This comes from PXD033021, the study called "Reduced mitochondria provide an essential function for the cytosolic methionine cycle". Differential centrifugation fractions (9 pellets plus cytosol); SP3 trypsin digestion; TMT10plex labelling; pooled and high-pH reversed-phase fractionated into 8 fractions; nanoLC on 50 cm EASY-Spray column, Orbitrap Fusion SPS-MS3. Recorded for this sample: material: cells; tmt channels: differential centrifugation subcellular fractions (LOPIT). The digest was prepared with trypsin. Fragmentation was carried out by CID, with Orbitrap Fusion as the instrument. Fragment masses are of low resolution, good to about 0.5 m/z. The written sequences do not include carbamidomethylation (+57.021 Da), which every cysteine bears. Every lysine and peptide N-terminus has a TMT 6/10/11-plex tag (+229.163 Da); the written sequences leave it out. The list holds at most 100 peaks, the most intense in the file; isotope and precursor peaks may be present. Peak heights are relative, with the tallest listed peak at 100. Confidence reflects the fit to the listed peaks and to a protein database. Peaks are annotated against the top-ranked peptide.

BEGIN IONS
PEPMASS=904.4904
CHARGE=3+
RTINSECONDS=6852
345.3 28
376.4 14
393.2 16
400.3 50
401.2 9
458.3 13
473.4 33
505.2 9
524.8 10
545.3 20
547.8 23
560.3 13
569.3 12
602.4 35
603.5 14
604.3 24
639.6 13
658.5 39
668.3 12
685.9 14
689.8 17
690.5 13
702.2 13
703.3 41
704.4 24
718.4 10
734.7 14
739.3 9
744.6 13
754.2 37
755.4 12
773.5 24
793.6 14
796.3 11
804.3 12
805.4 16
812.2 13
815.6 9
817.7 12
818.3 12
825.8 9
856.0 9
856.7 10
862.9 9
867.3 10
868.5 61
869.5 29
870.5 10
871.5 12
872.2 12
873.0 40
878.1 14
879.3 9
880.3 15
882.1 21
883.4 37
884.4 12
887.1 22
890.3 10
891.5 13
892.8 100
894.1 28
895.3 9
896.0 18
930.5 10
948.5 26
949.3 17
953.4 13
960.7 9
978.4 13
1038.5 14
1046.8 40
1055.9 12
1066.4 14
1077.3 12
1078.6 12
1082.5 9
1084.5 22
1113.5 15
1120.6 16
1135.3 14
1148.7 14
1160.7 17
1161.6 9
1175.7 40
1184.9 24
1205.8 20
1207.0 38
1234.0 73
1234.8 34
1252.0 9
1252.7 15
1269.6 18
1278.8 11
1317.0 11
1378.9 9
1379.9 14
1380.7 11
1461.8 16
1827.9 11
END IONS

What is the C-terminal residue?
R, that is, arginine.

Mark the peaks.
345.3: y3
400.3: b2
401.2: b2 M+1
458.3: y4
545.3: y5
602.4: y6
603.5: y6 M+1
689.8: y15++
703.3: y7
704.4: y7 M+1
754.2: b16++
773.5: b17-H2O++
804.3: y8
868.5: b8
869.5: b8 M+1
891.5: y9
930.5: y10-H2O
948.5: y10
949.3: y10 M+1
1046.8: b23-H2O++
1055.9: b23++
1148.7: y12
1234.0: b27++

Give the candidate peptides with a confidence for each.
* AVPGSGGLPAGLAGATGAEGSTTGSLVAR (0.99)